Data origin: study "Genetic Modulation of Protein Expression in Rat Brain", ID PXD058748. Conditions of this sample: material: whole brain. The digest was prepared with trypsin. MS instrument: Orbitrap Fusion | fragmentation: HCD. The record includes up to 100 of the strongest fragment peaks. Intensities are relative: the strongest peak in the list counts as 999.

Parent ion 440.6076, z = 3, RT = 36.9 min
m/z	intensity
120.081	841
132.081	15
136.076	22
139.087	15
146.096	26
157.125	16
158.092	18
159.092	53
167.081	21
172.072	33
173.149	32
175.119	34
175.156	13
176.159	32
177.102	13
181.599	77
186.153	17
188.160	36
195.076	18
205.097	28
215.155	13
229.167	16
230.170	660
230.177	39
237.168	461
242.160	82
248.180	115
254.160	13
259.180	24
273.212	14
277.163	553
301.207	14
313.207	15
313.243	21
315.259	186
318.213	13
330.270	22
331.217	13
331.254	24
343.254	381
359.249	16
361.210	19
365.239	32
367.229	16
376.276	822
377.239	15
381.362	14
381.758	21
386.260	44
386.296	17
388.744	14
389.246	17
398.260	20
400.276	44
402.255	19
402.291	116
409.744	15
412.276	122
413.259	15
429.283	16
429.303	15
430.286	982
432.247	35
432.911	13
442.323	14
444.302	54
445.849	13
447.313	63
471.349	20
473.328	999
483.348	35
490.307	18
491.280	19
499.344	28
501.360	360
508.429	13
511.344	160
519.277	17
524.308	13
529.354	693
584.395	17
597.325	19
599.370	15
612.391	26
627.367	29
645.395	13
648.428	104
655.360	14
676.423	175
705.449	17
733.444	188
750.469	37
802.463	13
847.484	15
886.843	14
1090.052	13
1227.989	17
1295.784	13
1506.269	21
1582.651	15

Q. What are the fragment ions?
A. y1 = 376.276, y2 = 473.328, y2^2 = 237.168, b1 = 343.254, b2 = 430.286, b3 = 529.354, b4 = 676.423, b5 = 733.444, b6 = 847.484, y1-NH3 = 359.249, y4-NH3 = 627.367, b2-H2O = 412.276, b3-H2O = 511.344, a1 = 315.259, a2 = 402.291, a3 = 501.360, a4 = 648.428, a5 = 705.449, internal GN = 172.072, internal FG-CO = 177.102, internal FG = 205.097, imm. F = 120.081, cleaved tag = 230.170

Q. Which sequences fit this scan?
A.
1. [+229.1629]-LSVFGNPK[+229.1629] (confidence 99%)

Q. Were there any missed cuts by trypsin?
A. No, none.